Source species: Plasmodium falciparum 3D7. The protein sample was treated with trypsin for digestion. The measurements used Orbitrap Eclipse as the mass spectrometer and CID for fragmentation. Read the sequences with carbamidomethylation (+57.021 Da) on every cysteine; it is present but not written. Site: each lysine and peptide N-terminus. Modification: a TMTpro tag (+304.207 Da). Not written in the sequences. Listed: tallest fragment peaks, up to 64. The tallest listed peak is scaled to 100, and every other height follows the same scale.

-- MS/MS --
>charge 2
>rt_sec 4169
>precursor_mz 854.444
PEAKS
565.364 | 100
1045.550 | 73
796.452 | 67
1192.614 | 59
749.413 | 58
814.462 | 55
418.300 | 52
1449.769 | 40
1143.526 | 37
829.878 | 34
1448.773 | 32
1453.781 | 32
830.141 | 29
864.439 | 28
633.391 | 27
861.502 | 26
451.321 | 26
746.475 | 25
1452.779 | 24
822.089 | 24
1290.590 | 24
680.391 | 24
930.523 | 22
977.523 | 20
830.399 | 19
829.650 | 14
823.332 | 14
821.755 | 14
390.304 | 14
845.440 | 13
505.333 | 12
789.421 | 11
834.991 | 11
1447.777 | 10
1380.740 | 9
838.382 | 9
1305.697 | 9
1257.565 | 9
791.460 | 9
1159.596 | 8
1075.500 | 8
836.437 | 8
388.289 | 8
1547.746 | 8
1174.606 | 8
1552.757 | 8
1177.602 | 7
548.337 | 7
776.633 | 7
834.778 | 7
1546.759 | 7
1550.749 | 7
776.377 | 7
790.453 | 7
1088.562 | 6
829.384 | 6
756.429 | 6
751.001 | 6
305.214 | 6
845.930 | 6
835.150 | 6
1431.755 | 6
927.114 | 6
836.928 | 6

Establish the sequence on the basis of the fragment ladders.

Precursor at m/z 854.444 and 2+, hence neutral mass 1706.873 Da.

From the C-terminus, the y series, with water plus one proton (19.018) as its origin:
y1 451.321: +432.303 = K(+304.21)
y2 565.364: +114.043 = N
y3 680.391: +115.027 = D
y ion 1075.500: +395.109 = a gap, left open
y ion 1290.590: +215.090 = a mass that would fit N + T, or Q + S
MH+ exceeds the last y ion by 417.29, corresponding to L/I with the terminal +304.21

b-ion series, N-terminus onward, starting at 1.007 (a proton):
b1 418.300: +417.293 = L/I with the terminal +304.21
b2 505.333: +87.033 = S
b3 633.391: +128.058 = Q
b4 746.475: +113.084 = L/I
b5 861.502: +115.027 = D
b ion 1143.526: +282.024 = a gap, left open
b ion 1257.565: +114.039 = N
What remains between the final b ion and the whole peptide (MH+, less water)? 432.31 = K(+304.21)

Given the precursor mass, the b ion at 861.502 and the y ion at 680.391 break bonds that are 167.00 apart: S(+79.97)

Answer: the peptide is ISQLDS(ph)DNK, with calculated mass 1706.874 Da. Note that the steps do not separate L from I.

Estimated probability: 0.99
Fragment matches: [(451.321, "y_1"), (565.364, "y_2"), (680.391, "y_3"), (1075.500, "y_6"), (1290.590, "y_8"), (418.300, "b_1"), (505.333, "b_2"), (633.391, "b_3"), (746.475, "b_4"), (861.502, "b_5"), (1143.526, "b_7"), (1257.565, "b_8"), (548.337, "y_2-17"), (749.413, "y_4-98"), (829.384, "y_4-18"), (864.439, "y_5-98"), (977.523, "y_6-98"), (1192.614, "y_8-98"), (930.523, "b_6-98"), (1045.550, "b_7-98"), (1159.596, "b_8-98"), (390.304, "a_1"), (845.440, "p-18^2+"), (845.930, "p-17^2+"), (305.214, "whole tag")]